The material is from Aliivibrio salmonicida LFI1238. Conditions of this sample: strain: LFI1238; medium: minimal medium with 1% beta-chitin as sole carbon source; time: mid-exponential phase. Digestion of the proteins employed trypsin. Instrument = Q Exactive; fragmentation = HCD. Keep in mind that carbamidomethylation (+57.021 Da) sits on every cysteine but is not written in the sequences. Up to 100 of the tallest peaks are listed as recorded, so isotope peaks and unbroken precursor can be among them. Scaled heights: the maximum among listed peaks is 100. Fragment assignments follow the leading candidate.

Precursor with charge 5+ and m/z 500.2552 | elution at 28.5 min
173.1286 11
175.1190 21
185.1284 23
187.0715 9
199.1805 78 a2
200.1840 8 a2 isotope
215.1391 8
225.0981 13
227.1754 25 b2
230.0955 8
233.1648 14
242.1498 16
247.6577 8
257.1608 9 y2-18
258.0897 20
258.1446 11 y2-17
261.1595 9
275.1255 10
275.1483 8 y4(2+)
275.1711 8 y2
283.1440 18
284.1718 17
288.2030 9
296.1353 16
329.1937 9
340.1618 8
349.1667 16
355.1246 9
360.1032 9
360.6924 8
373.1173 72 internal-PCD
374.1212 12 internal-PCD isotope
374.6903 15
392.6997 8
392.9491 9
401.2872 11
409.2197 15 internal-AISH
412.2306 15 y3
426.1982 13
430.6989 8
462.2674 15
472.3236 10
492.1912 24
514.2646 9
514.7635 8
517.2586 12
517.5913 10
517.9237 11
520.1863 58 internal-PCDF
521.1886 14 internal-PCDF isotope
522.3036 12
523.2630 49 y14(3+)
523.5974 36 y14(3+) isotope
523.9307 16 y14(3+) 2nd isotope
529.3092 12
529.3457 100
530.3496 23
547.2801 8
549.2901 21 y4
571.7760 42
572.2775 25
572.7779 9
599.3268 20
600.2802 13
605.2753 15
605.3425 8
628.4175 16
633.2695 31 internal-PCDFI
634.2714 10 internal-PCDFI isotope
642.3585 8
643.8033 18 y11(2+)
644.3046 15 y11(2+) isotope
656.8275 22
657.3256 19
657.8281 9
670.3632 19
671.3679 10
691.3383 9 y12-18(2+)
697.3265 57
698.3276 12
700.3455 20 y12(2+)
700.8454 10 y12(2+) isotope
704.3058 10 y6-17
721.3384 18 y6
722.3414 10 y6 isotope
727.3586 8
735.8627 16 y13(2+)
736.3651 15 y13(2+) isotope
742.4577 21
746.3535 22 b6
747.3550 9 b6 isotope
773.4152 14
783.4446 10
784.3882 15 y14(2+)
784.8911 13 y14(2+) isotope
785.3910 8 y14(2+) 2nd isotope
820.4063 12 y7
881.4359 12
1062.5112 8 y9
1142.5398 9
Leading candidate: LIPCDFIAPAISHNQVGDHHQK (confident, 99%)
PTMs: only the fixed ones | Monoisotopic mass: 2496.2332 Da | Mass error: +2.6 ppm | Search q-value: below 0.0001 | Neutral mass: 2496.240 Da | Order not fixed by the main ion series: P3-F6, I7-A8, S12-H13, N14-Q15, G17-D18, Q21-K22